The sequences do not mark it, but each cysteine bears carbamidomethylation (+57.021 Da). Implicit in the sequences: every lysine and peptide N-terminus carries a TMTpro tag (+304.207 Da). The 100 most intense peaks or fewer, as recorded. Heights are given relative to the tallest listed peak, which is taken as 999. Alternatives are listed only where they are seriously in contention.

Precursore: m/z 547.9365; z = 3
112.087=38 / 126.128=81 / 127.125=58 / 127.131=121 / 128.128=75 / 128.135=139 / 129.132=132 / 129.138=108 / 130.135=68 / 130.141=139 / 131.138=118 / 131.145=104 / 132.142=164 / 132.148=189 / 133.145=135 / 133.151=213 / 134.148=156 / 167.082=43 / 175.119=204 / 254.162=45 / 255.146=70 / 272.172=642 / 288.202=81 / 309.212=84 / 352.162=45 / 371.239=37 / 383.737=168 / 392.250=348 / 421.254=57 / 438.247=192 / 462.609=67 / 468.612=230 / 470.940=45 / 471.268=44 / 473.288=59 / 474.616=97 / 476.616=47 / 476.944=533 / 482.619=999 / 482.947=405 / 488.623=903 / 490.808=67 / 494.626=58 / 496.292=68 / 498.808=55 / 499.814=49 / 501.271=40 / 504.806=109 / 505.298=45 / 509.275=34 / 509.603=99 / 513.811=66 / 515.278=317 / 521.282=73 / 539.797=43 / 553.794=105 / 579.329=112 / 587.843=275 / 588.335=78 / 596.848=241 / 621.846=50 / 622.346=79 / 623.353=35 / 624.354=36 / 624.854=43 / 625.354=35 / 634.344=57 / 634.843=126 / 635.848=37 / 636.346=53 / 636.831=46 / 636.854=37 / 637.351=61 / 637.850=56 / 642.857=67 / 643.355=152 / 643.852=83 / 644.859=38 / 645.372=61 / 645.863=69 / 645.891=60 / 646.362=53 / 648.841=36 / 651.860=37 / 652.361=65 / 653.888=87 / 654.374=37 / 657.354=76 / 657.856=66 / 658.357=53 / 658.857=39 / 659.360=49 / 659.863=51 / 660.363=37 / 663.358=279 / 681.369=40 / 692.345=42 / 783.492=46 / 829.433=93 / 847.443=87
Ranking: {"RRPS[Phospho]PQPS[Phospho]PR": 0.99}
Modifications: phosphorylation on S4 and phosphorylation on S8
Theoretical neutral mass: 1640.7874 Da
Intensity explained: 38%
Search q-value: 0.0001
Protein match: Serine/arginine repetitive matrix protein 2 (SRRM2, Q9UQ35)
Location: 2699-2708
Taxon: Homo sapiens
Neutral mass: 1640.788 Da
Stretches of unproven order: R1-R2, P3-Q6, P7-S8
Fragment matches: 112.087: Imm-R-17 | 126.128: reporter | 127.125: reporter | 127.131: reporter | 128.128: reporter | 128.135: reporter | 129.132: reporter | 129.138: reporter | 130.135: reporter | 130.141: reporter | 131.138: reporter | 131.145: reporter | 132.142: reporter | 132.148: reporter | 133.145: reporter | 133.151: reporter | 134.148: reporter | 175.119: y1 | 254.162: y2-18 | 255.146: y2-17 | 272.172: y2 | 309.212: b2^2 | 392.250: b4-98^2 | 438.247: y4-98 | 504.806: b6-98^2 | 515.278: precursor-98^3 | 553.794: b6^2 | 636.831: b8-98^2 | 663.358: y6-98 | 783.492: b4-98

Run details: Sample from Homo sapiens. Sample details: material: cortical organoids. Protease: trypsin. Fragmentation: HCD; instrument: Orbitrap Fusion Lumos.